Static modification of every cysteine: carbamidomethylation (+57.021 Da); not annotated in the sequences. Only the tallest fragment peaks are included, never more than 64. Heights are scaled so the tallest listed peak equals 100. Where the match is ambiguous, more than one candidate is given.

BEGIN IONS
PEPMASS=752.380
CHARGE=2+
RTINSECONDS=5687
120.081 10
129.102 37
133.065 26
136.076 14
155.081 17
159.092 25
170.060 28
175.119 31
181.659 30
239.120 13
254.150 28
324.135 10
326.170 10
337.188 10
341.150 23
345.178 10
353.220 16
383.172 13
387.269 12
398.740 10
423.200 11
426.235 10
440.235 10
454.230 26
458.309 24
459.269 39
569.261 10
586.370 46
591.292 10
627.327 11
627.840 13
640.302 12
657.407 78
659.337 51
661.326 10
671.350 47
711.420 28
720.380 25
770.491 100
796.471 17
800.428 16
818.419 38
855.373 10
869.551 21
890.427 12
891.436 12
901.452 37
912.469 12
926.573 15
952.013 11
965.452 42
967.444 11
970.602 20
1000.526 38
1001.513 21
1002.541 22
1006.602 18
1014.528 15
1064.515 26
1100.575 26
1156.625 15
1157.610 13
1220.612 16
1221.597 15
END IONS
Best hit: WPGVVM(ox)FPDAGGVR [probable, 90%]
Modifications: oxidation on M6
Calculated mass: 1502.7340 Da
Matched intensity: 33%
Backbone bonds with an ion: 8 of 13
From protein: Probable alanine rich hydrolase (Rv2765, I6XF92)
Protein positions: 28-41
Taxon: Mycobacterium tuberculosis
Neutral mass: 1502.745 Da
Residues the ladder does not order: G3-V4, P8-D9, A10-V13
Fragment matches: Imm-F at 120.081, Imm-W at 159.092, y1 at 175.119, internal PGV at 254.150, internal PGVV at 353.220, b4 at 440.235, y5 at 459.269, y13(2+) at 659.337, y7 at 671.350, precursor-64(2+) at 720.380, y8 at 818.419, y9-64 at 901.452, y9 at 965.452, y10-64 at 1000.526, y10 at 1064.515, y12 at 1220.612

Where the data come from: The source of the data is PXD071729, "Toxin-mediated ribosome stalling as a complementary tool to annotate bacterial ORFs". The sample analysed here came from Mycobacterium tuberculosis H37Rv. The peptides come from proteins digested with trypsin. Instrument of acquisition: Orbitrap Eclipse.